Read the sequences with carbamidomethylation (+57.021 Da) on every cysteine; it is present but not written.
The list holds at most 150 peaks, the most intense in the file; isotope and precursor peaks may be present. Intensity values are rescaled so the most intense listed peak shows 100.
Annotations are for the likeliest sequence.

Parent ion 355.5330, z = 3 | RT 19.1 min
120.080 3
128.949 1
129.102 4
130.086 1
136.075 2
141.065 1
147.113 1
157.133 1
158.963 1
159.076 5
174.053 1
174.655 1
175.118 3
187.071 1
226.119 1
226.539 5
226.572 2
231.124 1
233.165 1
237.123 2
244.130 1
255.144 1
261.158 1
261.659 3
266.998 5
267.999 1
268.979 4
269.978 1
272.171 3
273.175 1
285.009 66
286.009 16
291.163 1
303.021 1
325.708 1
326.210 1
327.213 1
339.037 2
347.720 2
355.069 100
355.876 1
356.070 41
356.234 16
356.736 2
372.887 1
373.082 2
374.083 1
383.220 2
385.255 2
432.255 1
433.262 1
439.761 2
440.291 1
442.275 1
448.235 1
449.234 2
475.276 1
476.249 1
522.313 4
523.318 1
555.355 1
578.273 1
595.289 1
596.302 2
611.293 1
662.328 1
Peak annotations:
* 159.076 = a2
* 175.118 = y1
* 187.071 = b2
* 255.144 = y2-NH3
* 261.659 = y4^2
* 272.171 = y2
* 273.175 = y2 iso1
* 325.708 = y5^2
* 326.210 = y5^2 iso1
* 383.220 = y6^2
* 385.255 = y3
* 439.761 = y7^2
* 475.276 = y8^2
* 522.313 = y4
* 523.318 = y4 iso1
* 662.328 = b6-H2O
Peptide call: DALDKHLPR
How sure: high, 99%
Matched intensity: 9%
Bond coverage: 8 of 8
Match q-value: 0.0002
Protein: L-lactate dehydrogenase (cytochrome) (DAEQUDRAFT_700767, A0A165UDI9)
Precursor neutral mass: 1063.577 Da

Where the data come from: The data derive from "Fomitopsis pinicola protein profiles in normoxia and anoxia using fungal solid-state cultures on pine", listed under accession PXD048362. Species of origin: Fomitopsis pinicola. The digestion used trypsin. Run on Orbitrap Exploris 480.